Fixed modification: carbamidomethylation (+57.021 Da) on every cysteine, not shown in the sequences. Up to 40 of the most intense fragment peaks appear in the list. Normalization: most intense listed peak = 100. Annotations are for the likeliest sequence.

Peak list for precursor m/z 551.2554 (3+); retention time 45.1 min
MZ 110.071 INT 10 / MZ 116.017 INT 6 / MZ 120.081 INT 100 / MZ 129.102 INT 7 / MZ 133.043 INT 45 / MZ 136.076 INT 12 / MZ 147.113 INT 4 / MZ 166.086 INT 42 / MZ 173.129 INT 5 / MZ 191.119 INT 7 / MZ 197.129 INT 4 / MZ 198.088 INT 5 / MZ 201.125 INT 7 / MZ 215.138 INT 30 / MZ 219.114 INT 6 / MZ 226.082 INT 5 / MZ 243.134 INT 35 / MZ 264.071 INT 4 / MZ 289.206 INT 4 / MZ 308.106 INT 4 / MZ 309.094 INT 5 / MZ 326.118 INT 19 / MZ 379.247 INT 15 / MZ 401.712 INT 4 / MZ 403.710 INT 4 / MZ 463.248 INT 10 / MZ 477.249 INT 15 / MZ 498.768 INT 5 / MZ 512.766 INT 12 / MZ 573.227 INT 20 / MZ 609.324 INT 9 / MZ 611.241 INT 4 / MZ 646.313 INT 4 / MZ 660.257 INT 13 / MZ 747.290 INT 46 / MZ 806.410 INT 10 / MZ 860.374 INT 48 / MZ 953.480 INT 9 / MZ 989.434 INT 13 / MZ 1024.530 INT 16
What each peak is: y1 166.086, y2 326.118, b3 379.247, b7 806.410, b7²⁺ 403.710, b8 953.480, b8²⁺ 477.249, b9 1024.530, b9²⁺ 512.766, y2-H2O 308.106, FA-CO internal 191.119, FA internal 219.114, Imm-H 110.071, Imm-F 120.081, Imm-C(cam) 133.043
Peptide call: KLHPTDNFAQSSCF, probability 90%
Modifications: only the fixed ones | Formula: C72H106N20O23S | Explained intensity: 50% | Organism: Homo sapiens | Precursor neutral mass: 1650.744 Da | Termini: one end was not made by the enzyme

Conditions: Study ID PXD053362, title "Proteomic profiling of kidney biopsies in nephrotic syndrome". Species: Homo sapiens. Experimental condition: material: laser-microdissected kidney biopsy tissue (FFPE); clinical group: idiopathic nephrotic syndrome. Proteins were digested with trypsin. Instrument = Orbitrap Exploris 480; fragmentation = HCD.